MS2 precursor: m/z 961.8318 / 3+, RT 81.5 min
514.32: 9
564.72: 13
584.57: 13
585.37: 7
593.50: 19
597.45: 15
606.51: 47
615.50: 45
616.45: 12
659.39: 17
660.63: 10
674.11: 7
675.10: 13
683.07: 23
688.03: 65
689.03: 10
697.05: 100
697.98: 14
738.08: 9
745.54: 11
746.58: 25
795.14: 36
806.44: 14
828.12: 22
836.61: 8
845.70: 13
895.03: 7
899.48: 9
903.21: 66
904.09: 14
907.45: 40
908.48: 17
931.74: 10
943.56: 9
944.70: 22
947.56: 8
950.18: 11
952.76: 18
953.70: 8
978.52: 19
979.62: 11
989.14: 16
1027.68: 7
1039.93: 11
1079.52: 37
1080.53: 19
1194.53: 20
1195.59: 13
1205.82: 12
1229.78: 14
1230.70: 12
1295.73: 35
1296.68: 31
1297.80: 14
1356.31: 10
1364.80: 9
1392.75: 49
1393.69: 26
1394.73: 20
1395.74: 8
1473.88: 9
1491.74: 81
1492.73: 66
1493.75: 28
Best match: (+229.16)-DRGEIVQTTYPVTDTATFNAWLR, very high
Modified residues: a TMT 6/10/11-plex tag on the N-terminus | Monoisotopic mass: 2882.4766 Da | Matched intensity: 67% | Neutral mass: 2882.474 Da | Order taken from the database: D1-V6, N19-A20, W21-R23
Fragment annotation: 514.32 (b7++); 564.72 (b8++); 615.50 (b9++); 659.39 (y5); 697.05 (b10++); 745.54 (b11++); 746.58 (y13++); 795.14 (b12++); 806.44 (y6); 828.12 (y14++); 836.61 (b13-H2O++); 845.70 (b13++); 899.48 (b6); 903.21 (b14++); 907.45 (y7); 908.48 (y7 M+1); 944.70 (b15-H2O++); 978.52 (y8); 979.62 (y8 M+1); 989.14 (b16++); 1027.68 (b7); 1079.52 (y9); 1080.53 (y9 M+1); 1194.53 (y10); 1195.59 (y10 M+1); 1205.82 (b20++); 1229.78 (b9); 1230.70 (b9 M+1); 1295.73 (y11); 1296.68 (y11 M+1); 1392.75 (b10); 1393.69 (b10 M+1); 1491.74 (y13); 1492.73 (y13 M+1)

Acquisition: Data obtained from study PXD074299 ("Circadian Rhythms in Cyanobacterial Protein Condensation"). The sample was obtained from Synechococcus elongatus PCC 7942 = FACHB-805. Conditions of this sample: strain: PCC 7942; time: dawn; extract: insoluble pellet fraction. The digestion used trypsin. The peptide ions were fragmented by CID; the mass spectrometer was Orbitrap Fusion Lumos. The fragment scans are low resolution (about ±0.5 m/z).